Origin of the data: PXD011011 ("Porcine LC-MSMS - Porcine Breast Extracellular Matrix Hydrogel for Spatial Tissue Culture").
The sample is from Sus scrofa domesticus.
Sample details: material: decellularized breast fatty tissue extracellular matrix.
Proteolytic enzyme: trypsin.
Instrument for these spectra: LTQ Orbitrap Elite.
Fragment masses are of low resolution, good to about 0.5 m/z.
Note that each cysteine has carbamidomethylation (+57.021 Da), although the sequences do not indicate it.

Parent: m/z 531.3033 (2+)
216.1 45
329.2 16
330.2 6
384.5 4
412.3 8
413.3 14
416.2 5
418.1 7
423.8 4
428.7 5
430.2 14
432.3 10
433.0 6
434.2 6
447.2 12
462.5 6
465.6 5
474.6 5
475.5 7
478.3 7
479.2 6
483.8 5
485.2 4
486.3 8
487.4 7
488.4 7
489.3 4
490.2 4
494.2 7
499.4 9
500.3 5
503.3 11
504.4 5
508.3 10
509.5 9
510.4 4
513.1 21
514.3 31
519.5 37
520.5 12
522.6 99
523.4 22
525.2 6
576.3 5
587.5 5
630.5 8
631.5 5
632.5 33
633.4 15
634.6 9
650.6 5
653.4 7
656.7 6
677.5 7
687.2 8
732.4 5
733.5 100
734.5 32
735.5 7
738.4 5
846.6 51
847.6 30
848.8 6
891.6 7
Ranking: {"TNITISWVK": "99%"}
PTMs: none; Formula: C49H80N12O14; Theoretical neutral mass: 1060.5917 Da; Precursor error: +0.3 ppm; Matched intensity: 60%; Cleavages seen: 5 of 8; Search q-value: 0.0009; Stretches of unproven order: T1-N2, W7-K9
Peak identities:
216.1 45 b2
329.2 16 b3
330.2 6 ?
384.5 4 ?
412.3 8 b4-H2O
413.3 14 b4-NH3
416.2 5 ?
418.1 7 ?
423.8 4 y7++
428.7 5 ?
430.2 14 b4
432.3 10 y3
433.0 6 ?
434.2 6 ?
447.2 12 ?
462.5 6 ?
465.6 5 ?
474.6 5 ?
475.5 7 ?
478.3 7 ?
479.2 6 ?
483.8 5 ?
485.2 4 ?
486.3 8 ?
487.4 7 ?
488.4 7 ?
489.3 4 ?
490.2 4 ?
494.2 7 ?
499.4 9 ?
500.3 5 ?
503.3 11 ?
504.4 5 ?
508.3 10 ?
509.5 9 ?
510.4 4 ?
513.1 21 ?
514.3 31 ?
519.5 37 y4
520.5 12 y4 iso1
522.6 99 p-H2O++
523.4 22 ?
525.2 6 ?
576.3 5 ?
587.5 5 ?
630.5 8 b6
631.5 5 ?
632.5 33 y5
633.4 15 y5 iso1
634.6 9 ?
650.6 5 ?
653.4 7 ?
656.7 6 ?
677.5 7 ?
687.2 8 ?
732.4 5 ?
733.5 100 y6
734.5 32 y6 iso1
735.5 7 ?
738.4 5 ?
846.6 51 y7
847.6 30 y7 iso1
848.8 6 ?
891.6 7 ?